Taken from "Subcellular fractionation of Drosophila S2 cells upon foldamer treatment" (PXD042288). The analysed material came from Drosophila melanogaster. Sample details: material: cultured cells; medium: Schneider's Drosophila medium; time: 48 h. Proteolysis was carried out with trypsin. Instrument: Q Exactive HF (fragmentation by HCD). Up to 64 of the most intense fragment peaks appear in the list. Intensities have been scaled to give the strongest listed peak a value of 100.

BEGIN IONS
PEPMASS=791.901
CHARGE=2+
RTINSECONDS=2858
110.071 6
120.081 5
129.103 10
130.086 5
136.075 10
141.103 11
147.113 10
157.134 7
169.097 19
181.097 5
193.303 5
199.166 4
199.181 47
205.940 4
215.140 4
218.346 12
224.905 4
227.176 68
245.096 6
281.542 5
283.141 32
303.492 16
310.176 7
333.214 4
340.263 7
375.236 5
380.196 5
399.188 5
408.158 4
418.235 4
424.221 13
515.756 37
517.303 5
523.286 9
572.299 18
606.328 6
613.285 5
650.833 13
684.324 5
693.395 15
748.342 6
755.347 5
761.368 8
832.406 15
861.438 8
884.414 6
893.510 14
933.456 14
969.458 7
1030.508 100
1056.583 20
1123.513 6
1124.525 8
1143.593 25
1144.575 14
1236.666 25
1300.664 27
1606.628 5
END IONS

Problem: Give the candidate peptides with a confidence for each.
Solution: PANPM[+15.9949]YSIGLVNYK [99%]

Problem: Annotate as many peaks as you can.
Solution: 129.103 (y1-H2O+), 130.086 (y1-NH3+), 136.075 (Imm-Y), 141.103 (a2+), 147.113 (y1+), 169.097 (b2+), 283.141 (b3+), 310.176 (y2+), 380.196 (b4+), 408.158 (int PM[+15.9949]Y), 424.221 (y3+), 523.286 (y4+), 650.833 (y11++), 693.395 (y6+), 893.510 (y8+), 1056.583 (y9+), 1236.666 (y11-CH4SO+), 1300.664 (y11+)

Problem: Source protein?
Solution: SD27876p (CG14985, Q7YU93), residues 209 to 222 (other genes whose proteins hold it: 1).

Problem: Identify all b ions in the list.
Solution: b2, b3 and b4.

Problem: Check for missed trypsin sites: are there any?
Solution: The peptide contains none.